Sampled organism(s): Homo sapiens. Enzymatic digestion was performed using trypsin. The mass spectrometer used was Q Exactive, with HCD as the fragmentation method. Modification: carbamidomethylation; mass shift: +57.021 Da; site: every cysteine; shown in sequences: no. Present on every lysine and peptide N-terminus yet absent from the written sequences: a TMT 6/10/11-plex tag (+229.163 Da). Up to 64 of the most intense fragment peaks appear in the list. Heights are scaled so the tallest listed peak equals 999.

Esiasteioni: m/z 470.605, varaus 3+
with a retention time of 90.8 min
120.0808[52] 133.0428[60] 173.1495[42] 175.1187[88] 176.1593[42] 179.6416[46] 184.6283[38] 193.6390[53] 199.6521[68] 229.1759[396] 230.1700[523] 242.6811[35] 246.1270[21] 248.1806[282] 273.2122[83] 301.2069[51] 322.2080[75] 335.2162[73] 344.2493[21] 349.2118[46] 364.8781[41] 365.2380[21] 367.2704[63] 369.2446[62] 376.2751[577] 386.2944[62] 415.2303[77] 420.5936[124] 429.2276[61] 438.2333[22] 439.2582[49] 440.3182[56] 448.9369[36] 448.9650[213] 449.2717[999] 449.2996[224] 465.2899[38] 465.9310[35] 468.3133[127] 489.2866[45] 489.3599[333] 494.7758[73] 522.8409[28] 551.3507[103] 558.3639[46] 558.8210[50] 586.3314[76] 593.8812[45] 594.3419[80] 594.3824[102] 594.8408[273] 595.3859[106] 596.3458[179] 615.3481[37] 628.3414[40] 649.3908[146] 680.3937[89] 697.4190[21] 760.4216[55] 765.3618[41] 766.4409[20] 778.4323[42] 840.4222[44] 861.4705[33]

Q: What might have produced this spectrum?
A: RVM[Oxidation]ECLK
Reliability: secure

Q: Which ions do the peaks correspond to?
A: 133.04 = imm C(cam) | 193.64 = b1²⁺ | 230.17 = tag ion | 376.28 = y1 | 449.27 = precursor-CH4SO³⁺ | 468.31 = b2-NH3 | 489.36 = y2 | 615.35 = b3-NH3 | 649.39 = y3 | 697.42 = b4-CH4SO | 760.42 = y4-H2O | 778.43 = y4 | 861.47 = y5-CH4SO

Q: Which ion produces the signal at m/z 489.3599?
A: m/z 489.3599 represents y2, namely the last 2 residues (LK), charge 1+.

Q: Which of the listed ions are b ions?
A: b1.

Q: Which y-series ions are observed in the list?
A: y1, y2, y3 and y4.